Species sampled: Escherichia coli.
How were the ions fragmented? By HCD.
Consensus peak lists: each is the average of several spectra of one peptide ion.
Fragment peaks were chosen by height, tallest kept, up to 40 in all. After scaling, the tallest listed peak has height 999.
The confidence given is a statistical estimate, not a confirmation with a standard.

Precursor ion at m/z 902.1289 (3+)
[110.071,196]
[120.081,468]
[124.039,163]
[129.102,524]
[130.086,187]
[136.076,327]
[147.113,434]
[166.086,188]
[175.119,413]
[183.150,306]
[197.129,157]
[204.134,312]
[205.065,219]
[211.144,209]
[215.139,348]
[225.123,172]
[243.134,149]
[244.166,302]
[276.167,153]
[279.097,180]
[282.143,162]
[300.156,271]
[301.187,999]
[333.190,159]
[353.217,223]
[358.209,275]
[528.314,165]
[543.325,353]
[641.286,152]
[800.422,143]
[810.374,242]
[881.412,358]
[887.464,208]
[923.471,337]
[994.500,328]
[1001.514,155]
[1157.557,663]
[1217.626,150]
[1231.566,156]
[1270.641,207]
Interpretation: NASM[+15.9949]AVLREIGVETGGSNVQFAVNPK, high
PTMs: oxidation on M4; Formula: C115H190N34O39S; Calculated mass: 2703.3650 Da; Explained intensity: 33%; Cleavages seen: 7 of 25
Marked peaks: 147.113 [y1] | 244.166 [y2] | 358.209 [y3] | 528.314 [y5] | 1217.626 [y12] | 923.471 [y18^2] | 1001.514 [y19^2] | 129.102 [y1-H2O] | 130.086 [y1-NH3] | 1270.641 [b25-H2O^2] | 282.143 [int EIG-H2O] | 300.156 [int EIG] | 120.081 [immonium F]